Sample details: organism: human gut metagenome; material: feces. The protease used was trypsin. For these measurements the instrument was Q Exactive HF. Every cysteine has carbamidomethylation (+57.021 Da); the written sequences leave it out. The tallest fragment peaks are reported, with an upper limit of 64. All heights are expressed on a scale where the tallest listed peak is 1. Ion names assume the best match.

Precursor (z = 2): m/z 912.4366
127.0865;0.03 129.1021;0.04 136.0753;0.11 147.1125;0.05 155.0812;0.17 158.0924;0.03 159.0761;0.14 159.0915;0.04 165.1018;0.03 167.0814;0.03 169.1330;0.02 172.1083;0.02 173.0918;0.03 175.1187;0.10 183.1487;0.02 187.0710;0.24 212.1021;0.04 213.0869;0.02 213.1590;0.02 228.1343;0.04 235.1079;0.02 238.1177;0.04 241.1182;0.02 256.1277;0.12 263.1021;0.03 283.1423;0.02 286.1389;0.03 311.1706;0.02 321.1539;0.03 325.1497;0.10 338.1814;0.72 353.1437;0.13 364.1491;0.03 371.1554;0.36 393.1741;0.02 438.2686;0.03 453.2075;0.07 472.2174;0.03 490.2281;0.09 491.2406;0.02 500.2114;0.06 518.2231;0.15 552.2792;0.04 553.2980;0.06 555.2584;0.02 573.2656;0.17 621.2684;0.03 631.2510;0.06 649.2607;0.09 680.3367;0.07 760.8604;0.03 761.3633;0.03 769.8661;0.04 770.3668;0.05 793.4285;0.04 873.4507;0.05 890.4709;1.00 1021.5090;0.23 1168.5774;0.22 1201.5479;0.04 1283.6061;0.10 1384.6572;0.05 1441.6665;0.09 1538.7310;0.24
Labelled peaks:
ion	m/z
y1+	175.1187
y2+	338.1814
y3+	453.2075
y4+	552.2792
y5+	680.3367
y7+	890.4709
y8+	1021.5090
y9+	1168.5774
y10+	1283.6061
y11+	1384.6572
y12+	1441.6665
y13+	1538.7310
y13++	769.8661
b2+	187.0710
b3+	286.1389
y1-NH3+	158.0924
y2-NH3+	321.1539
y7-NH3+	873.4507
y13-H2O++	760.8604
a2+	159.0761
int(PG-CO)	127.0865
int(PG)	155.0812
int(QV)	228.1343
int(DF-CO)	235.1079
int(PGT-H2O)	238.1177
int(PGT)	256.1277
int(DF)	263.1021
int(TDF)	364.1491
int(PGTD)	371.1554
int(PLQV)	438.2686
int(PGTDF)	518.2231
int(PLQVD)	553.2980
int(PGTDFM)	649.2607
imm. Y	136.0753
y13-H2O++ 13C	761.3633
y13++ 13C	770.3668
Assignment: DAVPGTDFMPLQVDYR
Confidence in the match: 0.99
Monoisotopic mass: 1822.8560 Da; Mass error: +1.5 ppm; Explained intensity: 79%; Residues whose order the peaks leave open: D1-A2, P10-L11